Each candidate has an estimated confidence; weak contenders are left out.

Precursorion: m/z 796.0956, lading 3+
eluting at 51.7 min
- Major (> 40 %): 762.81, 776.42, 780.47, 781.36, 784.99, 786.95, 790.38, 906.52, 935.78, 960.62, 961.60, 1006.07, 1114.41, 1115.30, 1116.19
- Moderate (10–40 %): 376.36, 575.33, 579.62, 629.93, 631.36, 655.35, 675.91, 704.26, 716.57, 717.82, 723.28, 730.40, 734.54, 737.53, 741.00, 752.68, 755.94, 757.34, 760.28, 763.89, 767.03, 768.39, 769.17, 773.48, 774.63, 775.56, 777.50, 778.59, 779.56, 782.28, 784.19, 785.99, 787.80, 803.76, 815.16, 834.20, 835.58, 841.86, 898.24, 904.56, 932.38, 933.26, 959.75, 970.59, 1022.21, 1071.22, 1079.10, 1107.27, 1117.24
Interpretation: (+229.16)-NYTGDRLNFGLAMEQAK(+229.16) (confidence 0.99)
Matched intensity: 23%; Neutral mass: 2385.265 Da; Order not fixed by the main ion series: Y2-D5, R6-L11
Fragment annotation: y1 376.36 | y3 575.33 | y4 704.26 | y5 835.58 | y6 906.52 | y16²⁺ 1022.21 | b5 780.47 | b11²⁺ 741.00 | b12²⁺ 776.42 | b13²⁺ 841.86 | b15²⁺ 970.59 | b16²⁺ 1006.07 | p-H2O³⁺ 790.38

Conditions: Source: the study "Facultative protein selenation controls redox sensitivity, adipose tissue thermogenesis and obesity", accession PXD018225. The biological source of the sample is Mus musculus. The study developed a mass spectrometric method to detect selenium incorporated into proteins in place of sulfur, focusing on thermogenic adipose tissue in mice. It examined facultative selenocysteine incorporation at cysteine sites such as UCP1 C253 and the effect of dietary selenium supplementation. Enzyme: trypsin. Peptides were fragmented with CID and the spectra were recorded on LTQ Orbitrap Velos. Fragment tolerance: 0.5 m/z.